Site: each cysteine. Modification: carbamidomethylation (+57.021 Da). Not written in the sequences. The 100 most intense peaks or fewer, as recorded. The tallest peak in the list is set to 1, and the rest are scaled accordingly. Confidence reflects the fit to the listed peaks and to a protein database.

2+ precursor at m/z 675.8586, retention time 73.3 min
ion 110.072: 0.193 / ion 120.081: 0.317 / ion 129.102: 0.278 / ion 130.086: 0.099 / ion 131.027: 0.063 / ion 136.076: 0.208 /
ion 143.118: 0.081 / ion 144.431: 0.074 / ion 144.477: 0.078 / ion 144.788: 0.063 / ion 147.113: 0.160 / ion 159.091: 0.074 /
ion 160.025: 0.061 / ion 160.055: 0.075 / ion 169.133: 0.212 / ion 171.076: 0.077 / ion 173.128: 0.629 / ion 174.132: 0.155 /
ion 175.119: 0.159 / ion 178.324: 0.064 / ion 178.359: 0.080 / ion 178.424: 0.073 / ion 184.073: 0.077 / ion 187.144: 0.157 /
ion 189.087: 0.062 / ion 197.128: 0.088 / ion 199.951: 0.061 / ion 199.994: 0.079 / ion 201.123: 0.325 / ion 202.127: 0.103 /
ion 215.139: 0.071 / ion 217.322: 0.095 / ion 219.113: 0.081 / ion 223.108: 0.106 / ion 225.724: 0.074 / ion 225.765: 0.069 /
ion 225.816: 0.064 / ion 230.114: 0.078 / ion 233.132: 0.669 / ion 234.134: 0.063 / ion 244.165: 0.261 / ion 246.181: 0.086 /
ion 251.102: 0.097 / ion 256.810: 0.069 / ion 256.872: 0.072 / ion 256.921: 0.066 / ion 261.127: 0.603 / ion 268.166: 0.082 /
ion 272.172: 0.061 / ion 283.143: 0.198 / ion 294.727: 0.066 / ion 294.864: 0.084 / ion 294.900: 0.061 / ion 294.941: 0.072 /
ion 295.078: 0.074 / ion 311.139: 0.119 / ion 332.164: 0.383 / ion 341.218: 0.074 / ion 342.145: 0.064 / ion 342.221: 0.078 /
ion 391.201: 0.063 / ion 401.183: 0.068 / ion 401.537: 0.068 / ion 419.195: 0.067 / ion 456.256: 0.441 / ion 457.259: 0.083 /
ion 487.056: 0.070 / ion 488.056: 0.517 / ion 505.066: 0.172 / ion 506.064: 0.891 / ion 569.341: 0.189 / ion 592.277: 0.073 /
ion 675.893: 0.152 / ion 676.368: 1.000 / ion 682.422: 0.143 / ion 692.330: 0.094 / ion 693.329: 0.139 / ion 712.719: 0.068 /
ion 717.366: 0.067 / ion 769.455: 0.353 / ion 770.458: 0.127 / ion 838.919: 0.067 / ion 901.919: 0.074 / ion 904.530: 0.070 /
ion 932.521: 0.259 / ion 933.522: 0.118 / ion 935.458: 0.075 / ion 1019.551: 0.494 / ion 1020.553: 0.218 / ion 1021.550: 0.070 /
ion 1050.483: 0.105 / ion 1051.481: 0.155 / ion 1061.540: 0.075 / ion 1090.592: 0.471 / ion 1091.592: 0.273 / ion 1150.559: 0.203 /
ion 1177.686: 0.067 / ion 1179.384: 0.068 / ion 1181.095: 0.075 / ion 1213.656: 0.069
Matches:
  M[+15.9949]LASYSILPSPR	0.99
Calculated monoisotopic mass: 1349.7013 Da
Mass error: +1.0 ppm
Matched intensity: 36%
Backbone bonds with an ion: 9 of 11
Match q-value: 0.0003
Protein match: Tubulin beta chain (A0A0F7SGW2)
Protein positions: 153-164
Measured neutral mass: 1349.703 Da
Peak assignments: 233.132 [a2], 261.127 [b2], 1019.551 [y9], 1090.592 [y10], 456.256 [y4], 332.164 [b3], 769.455 [y7], 1091.592 [y10 13C], 932.521 [y8], 1020.553 [y9 13C], 136.076 [imm Y], 569.341 [y5], 175.119 [y1], 682.422 [y6], 770.458 [y7 13C], 933.522 [y8 13C], 197.128 [b2-CH4SO], 457.259 [y4 13C], 268.166 [b3-CH4SO], 1061.540 [b10-H2O], 1021.550 [y9 13C2], 401.183 [b4-H2O], 419.195 [b4], 234.134 [a2 13C], 391.201 [a4], 272.172 [y2]

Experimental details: Sample origin: Phaffia rhodozyma. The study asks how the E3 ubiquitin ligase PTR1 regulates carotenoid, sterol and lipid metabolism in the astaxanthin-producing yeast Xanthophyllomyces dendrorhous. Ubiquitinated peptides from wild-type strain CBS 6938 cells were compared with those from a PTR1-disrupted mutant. Sample conditions: strain: CBS 6938; material: cells; time: 12 h culture; extract: K-ε-GG ubiquitin remnant peptide enrichment. Enzyme: trypsin. Instrument = Q Exactive HF-X; fragmentation = HCD.